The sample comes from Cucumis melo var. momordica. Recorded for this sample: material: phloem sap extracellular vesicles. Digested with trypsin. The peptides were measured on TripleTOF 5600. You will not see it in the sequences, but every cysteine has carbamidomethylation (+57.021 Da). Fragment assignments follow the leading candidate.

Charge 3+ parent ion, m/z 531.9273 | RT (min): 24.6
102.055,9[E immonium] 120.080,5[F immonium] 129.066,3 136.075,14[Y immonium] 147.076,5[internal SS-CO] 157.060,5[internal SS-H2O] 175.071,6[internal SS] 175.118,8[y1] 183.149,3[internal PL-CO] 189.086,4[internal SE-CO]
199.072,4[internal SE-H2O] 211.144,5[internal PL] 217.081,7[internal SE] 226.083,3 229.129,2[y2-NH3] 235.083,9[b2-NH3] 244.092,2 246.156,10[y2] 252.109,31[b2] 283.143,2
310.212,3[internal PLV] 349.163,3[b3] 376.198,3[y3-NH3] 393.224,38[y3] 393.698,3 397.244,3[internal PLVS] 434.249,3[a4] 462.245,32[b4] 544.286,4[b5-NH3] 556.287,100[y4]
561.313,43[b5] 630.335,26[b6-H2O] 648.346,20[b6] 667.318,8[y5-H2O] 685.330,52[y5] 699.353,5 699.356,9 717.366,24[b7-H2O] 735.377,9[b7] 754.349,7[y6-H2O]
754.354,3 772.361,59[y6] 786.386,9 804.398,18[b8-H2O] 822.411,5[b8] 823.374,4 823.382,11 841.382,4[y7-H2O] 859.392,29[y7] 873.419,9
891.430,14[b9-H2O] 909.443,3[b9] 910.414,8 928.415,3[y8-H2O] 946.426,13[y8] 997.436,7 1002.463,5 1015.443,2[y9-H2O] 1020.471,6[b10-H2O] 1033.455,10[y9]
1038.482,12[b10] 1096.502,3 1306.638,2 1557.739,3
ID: NHPLVSSSSEYFAR
Certainty: very strong, 98%
Molecular formula: C70H104N20O23
Monoisotopic mass: 1592.7583 Da
Error: +1.1 ppm
Matched intensity: 88%